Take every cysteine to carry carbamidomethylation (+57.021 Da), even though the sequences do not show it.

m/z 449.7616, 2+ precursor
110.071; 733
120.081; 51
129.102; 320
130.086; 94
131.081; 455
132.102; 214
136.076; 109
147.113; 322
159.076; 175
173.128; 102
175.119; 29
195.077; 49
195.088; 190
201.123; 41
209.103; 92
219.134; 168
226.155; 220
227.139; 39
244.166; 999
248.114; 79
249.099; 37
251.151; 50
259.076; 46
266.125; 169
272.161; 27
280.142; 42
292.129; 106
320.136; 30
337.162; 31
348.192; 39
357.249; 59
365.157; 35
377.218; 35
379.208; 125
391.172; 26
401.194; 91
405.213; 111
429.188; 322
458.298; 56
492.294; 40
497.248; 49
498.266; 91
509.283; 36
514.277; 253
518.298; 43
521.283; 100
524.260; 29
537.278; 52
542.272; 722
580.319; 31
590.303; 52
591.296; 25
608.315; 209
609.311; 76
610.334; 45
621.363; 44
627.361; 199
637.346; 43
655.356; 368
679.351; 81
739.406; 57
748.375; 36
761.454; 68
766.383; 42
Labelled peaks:
  147.113 y1+
  244.166 y2+
  357.249 y3+
  761.454 y7+
  195.088 b2+
  266.125 b3+
  429.188 b4+
  542.272 b5+
  655.356 b6+
  129.102 y1-H2O+
  130.086 y1-NH3+
  226.155 y2-H2O+
  227.139 y2-NH3+
  248.114 b3-H2O+
  524.260 b5-H2O+
  637.346 b6-H2O+
  401.194 a4+
  514.277 a5+
  627.361 a6+
  292.129 int(GAY)
  348.192 int(AYL)
  405.213 int(GAYL)
  110.071 imm H
  136.076 imm Y
ID: HGAYLLPK
Reliability: 99%
PTMs: none
Formula: C43H67N11O10
Calculated monoisotopic mass: 897.5072 Da
Error: +1.6 ppm
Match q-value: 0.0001
Protein: Glutamyl-tRNA reductase (hemA, A0A857DM34)
Measured neutral mass: 897.509 Da
Order not shown by the fragments: none

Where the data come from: The sample was obtained from Dehalobacter restrictus. Protein digestion was performed with trypsin. Run on Orbitrap Exploris 480, fragmented with HCD.